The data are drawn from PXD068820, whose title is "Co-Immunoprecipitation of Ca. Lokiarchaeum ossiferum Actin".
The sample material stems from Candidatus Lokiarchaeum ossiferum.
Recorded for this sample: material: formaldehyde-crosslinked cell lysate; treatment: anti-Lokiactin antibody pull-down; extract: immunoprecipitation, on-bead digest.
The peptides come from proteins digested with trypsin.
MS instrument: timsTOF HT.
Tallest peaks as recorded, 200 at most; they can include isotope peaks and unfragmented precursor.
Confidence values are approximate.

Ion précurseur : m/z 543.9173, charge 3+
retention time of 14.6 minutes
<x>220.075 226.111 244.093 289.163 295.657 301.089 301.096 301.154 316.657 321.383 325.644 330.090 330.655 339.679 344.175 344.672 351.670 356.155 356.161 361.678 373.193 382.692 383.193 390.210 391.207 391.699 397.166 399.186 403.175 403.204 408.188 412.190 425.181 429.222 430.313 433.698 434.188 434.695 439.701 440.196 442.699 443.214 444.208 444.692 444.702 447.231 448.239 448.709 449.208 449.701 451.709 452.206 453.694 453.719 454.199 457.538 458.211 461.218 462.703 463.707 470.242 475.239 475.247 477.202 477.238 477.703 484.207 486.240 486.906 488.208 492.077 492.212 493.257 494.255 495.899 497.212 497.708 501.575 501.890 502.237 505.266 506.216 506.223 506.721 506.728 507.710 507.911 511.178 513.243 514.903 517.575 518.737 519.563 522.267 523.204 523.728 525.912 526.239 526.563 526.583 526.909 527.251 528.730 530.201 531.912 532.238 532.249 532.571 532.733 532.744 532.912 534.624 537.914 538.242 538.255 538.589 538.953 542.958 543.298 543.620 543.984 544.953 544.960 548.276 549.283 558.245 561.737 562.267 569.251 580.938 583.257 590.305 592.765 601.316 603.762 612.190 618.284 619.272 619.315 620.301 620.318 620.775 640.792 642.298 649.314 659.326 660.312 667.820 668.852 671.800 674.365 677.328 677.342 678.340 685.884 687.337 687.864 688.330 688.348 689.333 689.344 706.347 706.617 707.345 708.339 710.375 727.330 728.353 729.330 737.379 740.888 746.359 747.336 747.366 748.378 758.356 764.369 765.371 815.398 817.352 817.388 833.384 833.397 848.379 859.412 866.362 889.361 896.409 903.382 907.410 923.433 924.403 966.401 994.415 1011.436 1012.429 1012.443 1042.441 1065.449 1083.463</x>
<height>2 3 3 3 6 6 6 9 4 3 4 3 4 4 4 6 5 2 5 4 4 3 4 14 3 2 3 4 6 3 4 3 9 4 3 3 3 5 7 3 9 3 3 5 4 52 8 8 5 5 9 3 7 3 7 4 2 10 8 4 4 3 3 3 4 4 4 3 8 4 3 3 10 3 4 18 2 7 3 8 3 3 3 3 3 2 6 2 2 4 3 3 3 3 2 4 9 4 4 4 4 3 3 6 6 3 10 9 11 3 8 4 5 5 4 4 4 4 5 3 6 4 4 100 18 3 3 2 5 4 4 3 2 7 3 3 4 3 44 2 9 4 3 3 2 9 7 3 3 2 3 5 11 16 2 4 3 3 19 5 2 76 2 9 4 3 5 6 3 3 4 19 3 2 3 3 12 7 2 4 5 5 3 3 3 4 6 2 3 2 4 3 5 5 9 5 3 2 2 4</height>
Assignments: y2 (289.16); b6^2 (295.66); y6-H2O^2 (301.15); b7-NH3^2 (330.66); y7-H2O^2 (344.67); b8^2 (382.69); y3 (390.21); y8-NH3^2 (425.18); y4-H2O (429.22); y8^2 (433.70); y4 (447.23); y4 iso1 (448.24); b9-H2O^2 (453.69); b9-NH3^2 (454.20); b9^2 (462.70); b5-H2O (475.24); y9^2 (477.20); y9^2 iso1 (477.70); b5 (493.26); b10-H2O^2 (497.21); b10-NH3^2 (497.71); b10^2 (506.22); b10^2 iso1 (506.72); b11-H2O^2 (532.73); precursor-H2O^3 (537.91); precursor-NH3^3 (538.24); y5 (548.28); y5 iso1 (549.28); y11^2 (569.25); b12-H2O^2 (583.26); b6 (590.31); y6-H2O (601.32); y6 (619.32); y6 iso1 (620.32); b13^2 (620.78); b7-H2O (659.33); b7-NH3 (660.31); b7 (677.34); y7-H2O (688.35); y7-NH3 (689.33); y7 (706.35); y7 iso1 (707.35); b8-H2O (746.36); b8-NH3 (747.34); b8-H2O iso1 (747.37); b8 (764.37); b8 iso1 (765.37); y8-H2O (848.38); y8 (866.36); a9 (896.41); b9 (924.40); b10-NH3 (994.42); b10 (1011.44); b10 iso1 (1012.44); b11-NH3 (1065.45)
Match: QLHGGPSSC[+57.0215]SATGTNR, very strong
Mods: carbamidomethylation on C9; Formula: C63H104N24O25S; Precursor mass error: -1.5 ppm; Matched intensity: 51%; Bonds covered: 10 of 15; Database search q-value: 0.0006; Measured neutral mass: 1628.730 Da